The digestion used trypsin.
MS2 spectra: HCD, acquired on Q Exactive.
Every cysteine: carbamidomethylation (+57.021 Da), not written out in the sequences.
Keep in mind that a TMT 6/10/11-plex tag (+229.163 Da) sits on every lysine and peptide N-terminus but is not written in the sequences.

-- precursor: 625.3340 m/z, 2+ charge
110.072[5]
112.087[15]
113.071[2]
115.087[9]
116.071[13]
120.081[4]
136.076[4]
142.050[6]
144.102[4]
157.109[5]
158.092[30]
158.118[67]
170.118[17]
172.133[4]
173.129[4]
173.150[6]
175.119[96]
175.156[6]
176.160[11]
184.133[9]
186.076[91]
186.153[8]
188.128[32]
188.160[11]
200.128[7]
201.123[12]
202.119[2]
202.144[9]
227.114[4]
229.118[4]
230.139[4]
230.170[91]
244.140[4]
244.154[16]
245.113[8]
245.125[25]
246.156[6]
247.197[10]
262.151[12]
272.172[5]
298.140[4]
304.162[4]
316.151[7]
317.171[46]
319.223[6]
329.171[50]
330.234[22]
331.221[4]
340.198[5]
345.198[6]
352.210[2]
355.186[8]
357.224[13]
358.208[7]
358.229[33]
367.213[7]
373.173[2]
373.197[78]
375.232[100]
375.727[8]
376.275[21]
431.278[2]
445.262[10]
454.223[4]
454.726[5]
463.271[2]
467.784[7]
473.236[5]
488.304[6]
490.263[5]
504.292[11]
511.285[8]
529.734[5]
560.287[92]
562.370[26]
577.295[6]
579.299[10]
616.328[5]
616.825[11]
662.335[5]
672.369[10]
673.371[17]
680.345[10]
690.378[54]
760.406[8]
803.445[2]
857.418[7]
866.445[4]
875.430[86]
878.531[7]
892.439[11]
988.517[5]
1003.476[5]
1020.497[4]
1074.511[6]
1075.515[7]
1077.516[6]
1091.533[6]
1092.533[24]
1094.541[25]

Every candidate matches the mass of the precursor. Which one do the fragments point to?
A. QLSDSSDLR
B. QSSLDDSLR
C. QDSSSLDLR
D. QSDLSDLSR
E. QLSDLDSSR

(D)

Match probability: 0.99
Ions assigned:
175.119: y1
262.151: y2
375.232: y3
490.263: y4
577.295: y5
690.378: y6
892.439: y8
358.229: b1
445.262: b2
560.287: b3
673.371: b4
760.406: b5
875.430: b6
988.517: b7
157.109: y1-18
158.092: y1-17
244.140: y2-18
245.125: y2-17
357.224: y3-18
358.208: y3-17
473.236: y4-17
672.369: y6-18
857.418: b6-18
330.234: a1
616.328: prec-18^2+
616.825: prec-17^2+
173.129: internal-LS-28
201.123: internal-LS
229.118: internal-DL
298.140: internal-SDL-18
316.151: internal-SDL
112.087: R-17 immonium
230.170: whole tag